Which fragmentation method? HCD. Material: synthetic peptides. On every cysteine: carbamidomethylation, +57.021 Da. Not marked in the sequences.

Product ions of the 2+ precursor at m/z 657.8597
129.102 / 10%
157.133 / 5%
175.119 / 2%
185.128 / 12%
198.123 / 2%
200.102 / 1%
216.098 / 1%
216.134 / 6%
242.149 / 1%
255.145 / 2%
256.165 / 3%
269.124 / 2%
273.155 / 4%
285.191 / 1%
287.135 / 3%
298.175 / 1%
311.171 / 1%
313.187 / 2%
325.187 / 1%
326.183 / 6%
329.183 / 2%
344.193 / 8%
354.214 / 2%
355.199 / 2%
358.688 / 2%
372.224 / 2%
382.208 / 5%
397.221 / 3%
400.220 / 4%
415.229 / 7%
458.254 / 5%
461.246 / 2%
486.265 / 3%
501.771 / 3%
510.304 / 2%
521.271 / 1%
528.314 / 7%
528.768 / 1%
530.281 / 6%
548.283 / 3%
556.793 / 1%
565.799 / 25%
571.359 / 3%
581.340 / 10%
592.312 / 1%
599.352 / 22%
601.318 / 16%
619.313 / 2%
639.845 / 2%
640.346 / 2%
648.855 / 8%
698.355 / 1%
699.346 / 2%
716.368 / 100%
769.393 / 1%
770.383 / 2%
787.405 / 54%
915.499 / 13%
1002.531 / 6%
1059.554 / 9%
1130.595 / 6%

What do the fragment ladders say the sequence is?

Precursor m/z 657.8597, charge 2+, neutral mass 1313.705 Da.

The y ions, taken from the C-terminus, build up from water plus a proton (19.018):
y1 175.119: +156.101 = R
y? 461.246: +286.127 = an unread stretch
y? 548.283: +87.037 = S
y? 619.313: +71.030 = A
y? 716.368: +97.055 = P
y? 787.405: +71.037 = A
y? 915.499: +128.094 = K
y? 1002.531: +87.032 = S
y? 1059.554: +57.023 = G
y? 1130.595: +71.041 = A
Gap from the last y ion to MH+: 184.12 = maybe A + L/I; order not shown

b ladder, read from the N-terminal end, beginning with a proton (1.007):
b2 185.128: +184.121 = maybe A + L/I; order not shown
b3 256.165: +71.037 = A
b4 313.187: +57.022 = G
b5 400.220: +87.033 = S
b6 528.314: +128.094 = K
b7 599.352: +71.038 = A

From these steps alone: [184.121]AGSKAPAS[286.127]R.

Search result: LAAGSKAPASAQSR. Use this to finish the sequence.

The gap of 184.121 is LA, calculated 184.121.
The gap of 286.127 is AQS, calculated 286.128.
Total: 1313.705 Da calculated, 1313.705 Da from the precursor.

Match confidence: near certain
Peak assignments: a2 at 157.133, y1 at 175.119, b2 at 185.128, int SK-H2O at 198.123, int AQ at 200.102, int QS at 216.098, int SK at 216.134, int GSK-H2O at 255.145, b3 at 256.165, int SAQ-H2O at 269.124, int GSK at 273.155, a4 at 285.191, int SAQ at 287.135, b4 at 313.187, int AGSK at 344.193, y7²⁺ at 358.688, a5 at 372.224, b5-H2O at 382.208, b5 at 400.220, y9²⁺ at 458.254, y4 at 461.246, y10²⁺ at 501.771, b6-H2O at 510.304, y11-H2O²⁺ at 521.271, b6 at 528.314, y11²⁺ at 530.281, y5 at 548.283, y12-H2O²⁺ at 556.793, y12²⁺ at 565.799, a7 at 571.359, b7-H2O at 581.340, y13-H2O²⁺ at 592.312, b7 at 599.352, y13²⁺ at 601.318, y6 at 619.313, parent-H2O²⁺ at 648.855, y7-H2O at 698.355, y7-NH3 at 699.346, y7 at 716.368, y8-H2O at 769.393, y8-NH3 at 770.383, y8 at 787.405, y9 at 915.499, y10 at 1002.531, y11 at 1059.554, y12 at 1130.595